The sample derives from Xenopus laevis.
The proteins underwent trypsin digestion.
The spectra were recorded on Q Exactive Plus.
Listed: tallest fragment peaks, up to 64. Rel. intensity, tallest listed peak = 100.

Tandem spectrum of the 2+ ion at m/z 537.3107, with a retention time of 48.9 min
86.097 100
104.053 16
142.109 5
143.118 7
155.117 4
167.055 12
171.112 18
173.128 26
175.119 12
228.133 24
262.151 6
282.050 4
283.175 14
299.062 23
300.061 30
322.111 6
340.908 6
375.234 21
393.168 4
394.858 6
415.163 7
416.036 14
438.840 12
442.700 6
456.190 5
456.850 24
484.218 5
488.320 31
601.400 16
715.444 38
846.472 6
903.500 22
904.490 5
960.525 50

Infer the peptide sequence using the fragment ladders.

The precursor ion at m/z 537.3107 carries charge 2+, so its neutral mass is 1072.607 Da.

y ions: C-terminus first, starting mass water plus a proton (19.018):
y1 175.119: +156.101 = R
y2 262.151: +87.032 = S
y3 375.234: +113.083 = L/I
y4 488.320: +113.086 = L/I
y5 601.400: +113.080 = L/I
y6 715.444: +114.044 = N
y7 846.472: +131.028 = M
y8 903.500: +57.028 = G
y9 960.525: +57.025 = G
Going from the last y ion to the whole peptide (MH+): 113.09 = L/I

b fragments, read from the N-terminus, starting with one proton (1.007):
b2 171.112: +170.105 = a gap that fits A + V, or G + L/I (order open)
b3 228.133: +57.021 = G

With a calculated mass of 1072.606 Da, LGGMNLLLSR is the matched peptide. The masses do not tell L from I, so that choice is not read from the ladders.

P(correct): 99%
Explained peaks: 86.097 [imm. L/I], 960.525 [y9], 715.444 [y6], 488.320 [y4], 228.133 [b3], 903.500 [y8], 375.234 [y3], 171.112 [b2], 104.053 [imm. M], 601.400 [y5], 175.119 [y1], 143.118 [a2], 262.151 [y2], 846.472 [y7], 456.190 [b5-NH3]